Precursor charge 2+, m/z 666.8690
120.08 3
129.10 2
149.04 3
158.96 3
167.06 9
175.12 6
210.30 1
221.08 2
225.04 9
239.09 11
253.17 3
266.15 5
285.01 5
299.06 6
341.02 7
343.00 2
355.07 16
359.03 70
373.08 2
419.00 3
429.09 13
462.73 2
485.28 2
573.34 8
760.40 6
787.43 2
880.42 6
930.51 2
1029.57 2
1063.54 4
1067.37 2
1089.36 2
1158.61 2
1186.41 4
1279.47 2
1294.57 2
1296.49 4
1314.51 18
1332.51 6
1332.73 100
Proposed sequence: IRFEVDGIVER
P(correct): 90%
Molecular formula: C59H97N17O18
Theoretical neutral mass: 1331.7197 Da
Error: +2.8 ppm
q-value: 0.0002
From protein: DNA primase DnaG (dnaG, A0A2K5AR87)
Neutral mass: 1331.723 Da
Peak assignments: 120.08 [immonium F] | 175.12 [y(1)+] | 253.17 [b(2)-NH3+] | 573.34 [y(5)+] | 760.40 [b(6)+] | 787.43 [y(7)+] | 930.51 [b(8)+] | 1029.57 [b(9)+] | 1063.54 [y(9)+] | 1158.61 [b(10)+] | 1332.73 [precursor+]

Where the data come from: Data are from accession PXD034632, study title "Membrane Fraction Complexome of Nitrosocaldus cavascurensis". Taxon: Candidatus Nitrosocaldus cavascurensis. Sample details: material: cell membrane fraction; medium: freshwater medium with 1 mM ammonium chloride and 1 mM pyruvate; setting: bioreactor batch culture at 68 °C, pH 7.0; extract: n-dodecyl-beta-D-maltoside solubilized membrane proteins, blue-native PAGE gel bands. Digestion: trypsin. MS used: Q Exactive HF. Multiply charged fragments may be listed at their singly charged m/z, since the data were charge-deconvoluted.